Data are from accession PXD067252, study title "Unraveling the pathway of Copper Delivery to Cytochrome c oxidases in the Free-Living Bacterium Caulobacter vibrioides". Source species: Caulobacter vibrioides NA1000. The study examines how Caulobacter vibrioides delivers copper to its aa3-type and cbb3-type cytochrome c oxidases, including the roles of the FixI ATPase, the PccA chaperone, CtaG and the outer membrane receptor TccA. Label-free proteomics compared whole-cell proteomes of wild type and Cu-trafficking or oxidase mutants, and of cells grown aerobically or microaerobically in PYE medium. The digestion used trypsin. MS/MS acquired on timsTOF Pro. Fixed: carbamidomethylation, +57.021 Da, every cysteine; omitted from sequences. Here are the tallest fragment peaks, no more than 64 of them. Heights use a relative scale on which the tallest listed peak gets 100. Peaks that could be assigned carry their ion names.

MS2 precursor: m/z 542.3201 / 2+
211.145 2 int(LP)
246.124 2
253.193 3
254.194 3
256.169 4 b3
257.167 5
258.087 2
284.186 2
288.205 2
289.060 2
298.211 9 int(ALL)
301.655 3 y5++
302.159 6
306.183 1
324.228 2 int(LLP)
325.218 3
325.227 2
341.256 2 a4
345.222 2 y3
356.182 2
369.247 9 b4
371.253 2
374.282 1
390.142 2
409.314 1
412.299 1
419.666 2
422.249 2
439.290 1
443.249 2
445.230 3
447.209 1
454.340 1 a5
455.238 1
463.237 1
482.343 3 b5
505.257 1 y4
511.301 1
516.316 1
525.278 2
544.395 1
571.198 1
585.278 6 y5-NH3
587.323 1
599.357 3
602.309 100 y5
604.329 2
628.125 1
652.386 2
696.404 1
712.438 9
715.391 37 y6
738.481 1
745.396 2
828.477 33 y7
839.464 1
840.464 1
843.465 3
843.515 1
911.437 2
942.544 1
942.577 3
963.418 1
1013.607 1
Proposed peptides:
- AALLLPCLGR, probability 0.99
Mods: only the fixed ones
Monoisotopic mass: 1082.6270 Da
Matched intensity: 68%
Backbone bonds with an ion: 5 of 9